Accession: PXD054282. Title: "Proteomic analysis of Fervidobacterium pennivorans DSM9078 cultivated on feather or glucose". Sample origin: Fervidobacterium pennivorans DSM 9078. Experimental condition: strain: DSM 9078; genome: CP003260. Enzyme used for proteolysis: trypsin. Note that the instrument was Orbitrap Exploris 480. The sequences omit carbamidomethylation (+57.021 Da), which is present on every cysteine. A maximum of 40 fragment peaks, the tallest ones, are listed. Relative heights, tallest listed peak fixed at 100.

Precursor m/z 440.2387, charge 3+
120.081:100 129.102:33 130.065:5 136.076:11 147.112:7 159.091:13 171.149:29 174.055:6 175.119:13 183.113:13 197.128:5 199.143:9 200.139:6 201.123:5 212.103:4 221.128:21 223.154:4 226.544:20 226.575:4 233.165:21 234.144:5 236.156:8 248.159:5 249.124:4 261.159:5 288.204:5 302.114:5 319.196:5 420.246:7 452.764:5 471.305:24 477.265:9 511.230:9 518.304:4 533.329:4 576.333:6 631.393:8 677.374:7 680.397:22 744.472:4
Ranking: {"QVWDLTVDKSK": "good"}
Formula: C59H95N15O19; Theoretical neutral mass: 1317.6929 Da; Precursor error: +1.1 ppm; Explained intensity: 19%; Bond coverage: 5 of 10; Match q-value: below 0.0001; Protein match: NADH:ubiquinone oxidoreductase, NADH-binding (51 kD) subunit (Ferpe_1116, H9UCH4); Species: Fervidobacterium pennivorans; Order taken from the database: Q1-L5, D8-K9
Fragment assignments: y1-H2O = 129.102, y1 = 147.112, immonium W = 159.091, a2 = 200.139, y2 = 234.144, y4 = 477.265, b4-H2O = 511.230, y5 = 576.333, y6 = 677.374
Probable co-eluting peptide: VVFLTATK [z=2] - b2 = 199.143, y2 = 248.159, y3 = 319.196, y4 = 420.246, y5 = 533.329, y6 = 680.397